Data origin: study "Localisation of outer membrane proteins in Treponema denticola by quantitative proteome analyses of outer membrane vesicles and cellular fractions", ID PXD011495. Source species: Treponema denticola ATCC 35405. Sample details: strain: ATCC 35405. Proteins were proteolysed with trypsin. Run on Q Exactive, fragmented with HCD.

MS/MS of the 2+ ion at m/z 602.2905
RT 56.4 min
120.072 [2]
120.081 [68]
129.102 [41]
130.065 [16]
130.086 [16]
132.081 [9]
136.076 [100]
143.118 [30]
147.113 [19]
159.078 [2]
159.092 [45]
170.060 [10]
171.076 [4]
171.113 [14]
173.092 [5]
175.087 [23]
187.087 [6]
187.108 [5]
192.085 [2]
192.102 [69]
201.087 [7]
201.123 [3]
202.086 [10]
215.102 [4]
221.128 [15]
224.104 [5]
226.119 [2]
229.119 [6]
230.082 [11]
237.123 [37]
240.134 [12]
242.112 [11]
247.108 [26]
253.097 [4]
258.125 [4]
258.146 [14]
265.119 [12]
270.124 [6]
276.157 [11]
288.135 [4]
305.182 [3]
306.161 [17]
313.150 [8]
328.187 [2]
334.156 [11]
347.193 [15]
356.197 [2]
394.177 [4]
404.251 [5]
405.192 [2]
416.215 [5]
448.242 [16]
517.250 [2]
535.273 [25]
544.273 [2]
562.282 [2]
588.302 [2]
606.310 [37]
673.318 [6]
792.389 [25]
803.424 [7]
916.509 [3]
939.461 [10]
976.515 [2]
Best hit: YTFWASTAEK
Probability correct: 0.99
Other contenders: -
Calculated mass: 1202.5608 Da
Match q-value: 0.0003
Organism: Treponema denticola
Measured neutral mass: 1202.566 Da
Order not fixed by the main ion series: Y1-T2
Matched peaks:
120.081 → imm(F)
129.102 → y1-H2O
130.086 → y1-NH3
136.076 → imm(Y)
147.113 → y1
159.078 → internal AS
159.092 → imm(W)
173.092 → internal TA
201.087 → internal AE
237.123 → a2
247.108 → b2-H2O
258.125 → internal WA
258.146 → y2-H2O
265.119 → b2
276.157 → y2
306.161 → internal FW-CO
334.156 → internal FW
347.193 → y3
394.177 → b3-H2O
405.192 → internal FWA
448.242 → y4
535.273 → y5
588.302 → y6-H2O
606.310 → y6
792.389 → y7
939.461 → y8